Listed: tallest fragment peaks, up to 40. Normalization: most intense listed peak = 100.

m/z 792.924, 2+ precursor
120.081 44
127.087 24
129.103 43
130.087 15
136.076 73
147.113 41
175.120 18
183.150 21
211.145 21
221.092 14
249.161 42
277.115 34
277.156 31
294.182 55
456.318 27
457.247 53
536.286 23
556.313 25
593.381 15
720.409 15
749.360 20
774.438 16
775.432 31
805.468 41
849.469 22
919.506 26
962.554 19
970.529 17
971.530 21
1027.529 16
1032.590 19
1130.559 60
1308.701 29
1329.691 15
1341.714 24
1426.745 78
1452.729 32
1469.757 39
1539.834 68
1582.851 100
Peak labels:
147.113 → y1
456.318 → y4
593.381 → y5
805.468 → y7
919.506 → y8
1032.590 → y9
1308.701 → y11
277.156 → b2
129.103 → y1-H2O
130.087 → y1-NH3
249.161 → a2
120.081 → immonium F
136.076 → immonium Y
Sequence: YIFELNPDHPLVK
Probability correct: 0.99
Other contenders: n/a
Modifications: none | Monoisotopic mass: 1583.8348 Da | Intensity explained: 34% | Bond coverage: 7 of 12 | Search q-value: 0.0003 | Measured neutral mass: 1583.833 Da

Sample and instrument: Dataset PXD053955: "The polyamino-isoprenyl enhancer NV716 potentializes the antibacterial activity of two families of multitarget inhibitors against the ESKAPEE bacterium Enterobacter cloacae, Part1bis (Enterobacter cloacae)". The sample was taken from Enterobacter cloacae. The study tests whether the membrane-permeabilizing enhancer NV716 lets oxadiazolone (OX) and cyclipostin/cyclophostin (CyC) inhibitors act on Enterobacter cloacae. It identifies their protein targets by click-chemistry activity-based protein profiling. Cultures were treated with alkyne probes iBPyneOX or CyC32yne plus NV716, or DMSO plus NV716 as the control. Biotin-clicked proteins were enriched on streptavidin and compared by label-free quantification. Sample conditions: strain: ATCC 23355; material: cell lysate; extract: streptavidin enrichment of click-labelled proteins. The protease here was trypsin. Measured on Q Exactive Plus. Processing: isotope clusters collapsed and converted to charge 1; other peaks left as measured.